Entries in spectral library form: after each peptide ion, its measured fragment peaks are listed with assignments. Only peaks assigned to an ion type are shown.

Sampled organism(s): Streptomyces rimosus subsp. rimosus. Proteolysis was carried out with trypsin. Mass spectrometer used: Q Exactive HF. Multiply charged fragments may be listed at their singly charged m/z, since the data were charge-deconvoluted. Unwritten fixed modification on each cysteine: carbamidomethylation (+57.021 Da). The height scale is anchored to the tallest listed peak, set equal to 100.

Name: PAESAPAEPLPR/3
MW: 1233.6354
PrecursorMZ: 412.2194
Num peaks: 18
70.066 98 Imm-P
84.045 31 Imm-E-H2O
86.097 100 Imm-L/I
102.056 7 Imm-E
112.088 11 Imm-R-NH3
141.103 5 a2
158.093 10 y1-NH3
169.098 27 b2
175.120 51 y1
255.146 33 y2-NH3
272.173 46 y2
306.180 13 y5^2
332.693 5 y6-H2O^2
341.700 7 y6^2
385.257 16 y3
611.359 7 y5
664.375 4 y6-H2O
682.390 53 y6
Estimated probability: 0.98